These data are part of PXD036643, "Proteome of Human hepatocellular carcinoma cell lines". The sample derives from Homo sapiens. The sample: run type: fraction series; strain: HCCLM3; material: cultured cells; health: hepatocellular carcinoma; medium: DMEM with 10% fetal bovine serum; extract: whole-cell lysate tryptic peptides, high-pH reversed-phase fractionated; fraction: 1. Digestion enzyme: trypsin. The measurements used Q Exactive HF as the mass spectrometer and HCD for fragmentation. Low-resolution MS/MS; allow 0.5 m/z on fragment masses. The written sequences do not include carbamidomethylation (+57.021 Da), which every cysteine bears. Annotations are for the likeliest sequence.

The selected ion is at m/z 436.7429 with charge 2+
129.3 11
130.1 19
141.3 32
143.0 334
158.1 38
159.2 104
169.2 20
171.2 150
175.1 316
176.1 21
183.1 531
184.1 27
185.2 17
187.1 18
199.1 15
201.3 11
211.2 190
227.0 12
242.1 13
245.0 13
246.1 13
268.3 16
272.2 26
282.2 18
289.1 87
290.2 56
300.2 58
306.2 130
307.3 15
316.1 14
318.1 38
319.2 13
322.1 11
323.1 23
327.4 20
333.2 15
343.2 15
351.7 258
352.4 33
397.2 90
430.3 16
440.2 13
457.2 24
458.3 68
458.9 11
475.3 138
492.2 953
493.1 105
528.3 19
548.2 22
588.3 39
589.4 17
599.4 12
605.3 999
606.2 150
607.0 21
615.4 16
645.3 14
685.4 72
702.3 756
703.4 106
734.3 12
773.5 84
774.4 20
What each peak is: a_2 (143.0); y_1-NH3 (158.1); imm. W (159.2); b_2 (171.2); y_1 (175.1); y_2-NH3 (289.1); y_2 (306.2); y_5++ (351.7); y_3-NH3 (475.3); y_3 (492.2); y_3 M+1 (493.1); y_4-NH3 (588.3); y_4-NH3 M+1 (589.4); y_4 (605.3); y_4 M+1 (606.2); y_5-NH3 (685.4); y_5 (702.3); y_5 M+1 (703.4); y_6 (773.5); y_6 M+1 (774.4)
Interpretation: VAPLWMR
Match confidence: near certain, 99%
Modifications: none
Precursor error: -3.0 ppm
Explained intensity: 74%
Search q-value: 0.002
Protein match: Solute carrier family 25 member 3 (SLC25A3, Q00325)
Taxon: Homo sapiens
Precursor neutral mass: 871.471 Da
Residues whose order the peaks leave open: none